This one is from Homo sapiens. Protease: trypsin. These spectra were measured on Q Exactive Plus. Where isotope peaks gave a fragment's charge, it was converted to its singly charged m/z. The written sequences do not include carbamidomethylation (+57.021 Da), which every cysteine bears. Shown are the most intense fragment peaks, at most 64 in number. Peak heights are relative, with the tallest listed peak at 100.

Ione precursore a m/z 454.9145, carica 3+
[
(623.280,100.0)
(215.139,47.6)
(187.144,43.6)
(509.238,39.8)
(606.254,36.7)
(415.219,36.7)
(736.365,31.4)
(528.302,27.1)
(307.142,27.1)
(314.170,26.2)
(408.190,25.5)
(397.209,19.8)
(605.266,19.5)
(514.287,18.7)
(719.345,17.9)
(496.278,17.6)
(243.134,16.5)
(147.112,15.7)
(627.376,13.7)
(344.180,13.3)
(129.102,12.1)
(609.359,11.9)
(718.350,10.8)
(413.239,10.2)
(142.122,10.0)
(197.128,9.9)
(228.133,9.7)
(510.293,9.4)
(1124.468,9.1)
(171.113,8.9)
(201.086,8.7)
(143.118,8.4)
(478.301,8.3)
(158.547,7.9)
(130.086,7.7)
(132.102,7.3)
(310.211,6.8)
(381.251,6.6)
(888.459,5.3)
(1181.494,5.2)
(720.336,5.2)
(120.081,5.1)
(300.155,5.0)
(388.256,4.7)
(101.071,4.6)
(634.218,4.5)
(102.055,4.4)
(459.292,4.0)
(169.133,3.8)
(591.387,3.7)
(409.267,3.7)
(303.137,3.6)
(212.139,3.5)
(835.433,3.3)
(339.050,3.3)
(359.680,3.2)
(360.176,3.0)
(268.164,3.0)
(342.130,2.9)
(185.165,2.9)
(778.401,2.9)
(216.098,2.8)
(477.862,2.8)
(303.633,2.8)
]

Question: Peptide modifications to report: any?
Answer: No, there is none to report.

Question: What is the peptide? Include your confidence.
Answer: ITLEAVLNTTCK
Assignment confidence: 0.99

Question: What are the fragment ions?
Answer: [(102.055, "immonium E"), (129.102, "y1-H2O"), (130.086, "y1-NH3"), (143.118, "int AV-CO"), (147.112, "y1"), (171.113, "int AV"), (187.144, "a2"), (197.128, "b2-H2O"), (201.086, "int EA"), (215.139, "b2"), (216.098, "int NT"), (228.133, "int LN"), (243.134, "int LE"), (300.155, "int EAV"), (303.137, "y5-H2O++"), (303.633, "y5-NH3++"), (307.142, "y2"), (310.211, "b3-H2O"), (314.170, "int LEA"), (344.180, "int TLE"), (359.680, "y6-H2O++"), (360.176, "y6-NH3++"), (408.190, "y3"), (413.239, "int LEAV"), (415.219, "int TLEA"), (509.238, "y4"), (510.293, "b5-H2O"), (528.302, "b5"), (605.266, "y5-H2O"), (606.254, "y5-NH3"), (609.359, "b6-H2O"), (623.280, "y5"), (627.376, "b6"), (718.350, "y6-H2O"), (736.365, "y6"), (835.433, "y7"), (888.459, "y8-H2O")]

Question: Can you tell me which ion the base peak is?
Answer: Ion: y5. m/z: 623.280. Corresponds to the last 5 residues (NTTCK), charge 1+.